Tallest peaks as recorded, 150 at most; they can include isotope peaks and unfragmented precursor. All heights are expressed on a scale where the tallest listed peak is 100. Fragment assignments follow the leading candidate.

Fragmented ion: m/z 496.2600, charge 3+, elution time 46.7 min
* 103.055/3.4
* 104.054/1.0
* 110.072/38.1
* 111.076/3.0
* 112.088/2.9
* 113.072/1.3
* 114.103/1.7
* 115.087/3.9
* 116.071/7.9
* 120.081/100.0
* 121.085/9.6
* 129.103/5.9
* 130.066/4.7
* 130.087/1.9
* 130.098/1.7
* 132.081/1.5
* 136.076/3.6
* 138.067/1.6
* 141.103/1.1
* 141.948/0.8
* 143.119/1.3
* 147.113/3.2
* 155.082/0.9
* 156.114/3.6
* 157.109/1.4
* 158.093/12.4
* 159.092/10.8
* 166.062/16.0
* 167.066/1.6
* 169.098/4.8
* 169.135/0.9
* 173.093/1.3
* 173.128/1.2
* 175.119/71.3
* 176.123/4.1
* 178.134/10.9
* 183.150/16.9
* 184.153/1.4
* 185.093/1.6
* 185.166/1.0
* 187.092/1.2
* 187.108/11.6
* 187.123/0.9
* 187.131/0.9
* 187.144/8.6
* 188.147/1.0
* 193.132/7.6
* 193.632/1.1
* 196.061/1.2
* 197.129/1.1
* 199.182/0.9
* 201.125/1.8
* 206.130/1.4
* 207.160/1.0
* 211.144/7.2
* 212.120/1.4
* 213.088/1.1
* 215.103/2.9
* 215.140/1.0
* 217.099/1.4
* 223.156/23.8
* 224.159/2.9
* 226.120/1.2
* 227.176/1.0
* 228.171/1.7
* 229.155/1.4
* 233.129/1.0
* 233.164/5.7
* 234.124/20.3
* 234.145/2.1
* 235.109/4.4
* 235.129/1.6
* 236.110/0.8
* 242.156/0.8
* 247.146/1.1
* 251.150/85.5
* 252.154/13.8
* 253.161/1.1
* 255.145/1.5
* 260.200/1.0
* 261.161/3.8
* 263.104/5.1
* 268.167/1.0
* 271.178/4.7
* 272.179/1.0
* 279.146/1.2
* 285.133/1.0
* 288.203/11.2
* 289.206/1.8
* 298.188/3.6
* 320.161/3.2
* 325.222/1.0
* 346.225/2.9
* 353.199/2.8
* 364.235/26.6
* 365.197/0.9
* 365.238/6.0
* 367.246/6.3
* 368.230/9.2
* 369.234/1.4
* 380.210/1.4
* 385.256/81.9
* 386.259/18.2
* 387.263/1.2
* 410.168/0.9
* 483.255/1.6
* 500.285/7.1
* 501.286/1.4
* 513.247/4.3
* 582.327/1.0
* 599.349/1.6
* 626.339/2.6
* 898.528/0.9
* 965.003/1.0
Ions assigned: 175.119 (y1 +R) | 288.203 (y2 +L) | 385.256 (y3 +P) | 193.132 (y3²⁺) | 500.285 (y4 +D) | 599.349 (y5 +V) | 251.150 (b2 +LH) | 364.235 (b3 +I) | 157.109 (y1-H2O) | 158.093 (y1-NH3) | 271.178 (y2-NH3) | 367.246 (y3-H2O) | 368.230 (y3-NH3) | 483.255 (y4-NH3) | 582.327 (y5-NH3) | 346.225 (b3-H2O) | 223.156 (a2) | 183.150 (int(PL-CO)) | 185.093 (int(DP-CO)) | 187.108 (int(DV-CO)) | 211.144 (int(PL)) | 213.088 (int(DP)) | 215.103 (int(DV)) | 233.164 (int(IF-CO)) | 235.109 (int(FD-CO)) | 261.161 (int(IF)) | 263.104 (int(FD)) | 410.168 (int(FDF)) | 513.247 (int(HIFD)) | 110.072 (imm(H)) | 112.088 (imm(R-NH3)) | 120.081 (imm(F)) | 111.076 (imm(H) iso1) | 121.085 (imm(F) iso1) | 176.123 (y1 iso1) | 184.153 (int(PL-CO) iso1) | 193.632 (y3²⁺ iso1) | 224.159 (a2 iso1) | 236.110 (int(FD-CO) iso1) | 252.154 (b2 iso1) | 272.179 (y2-NH3 iso1) | 289.206 (y2 iso1) | 365.238 (b3 iso1) | 369.234 (y3-NH3 iso1) | 386.259 (y3 iso1) | 387.263 (y3 iso2) | 501.286 (y4 iso1)
Proposed peptides: {"LHIFDFDVDPLR": "99%"}
Modifications: none
Calculated mass: 1485.7616 Da
Protein's organism: Homo sapiens
Order taken from the database: L1-H2, F4-D7

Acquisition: Taxon: Homo sapiens. Conditions of this sample: material: urinary exosomes. Digestion enzyme: trypsin. Fragmentation was carried out by HCD.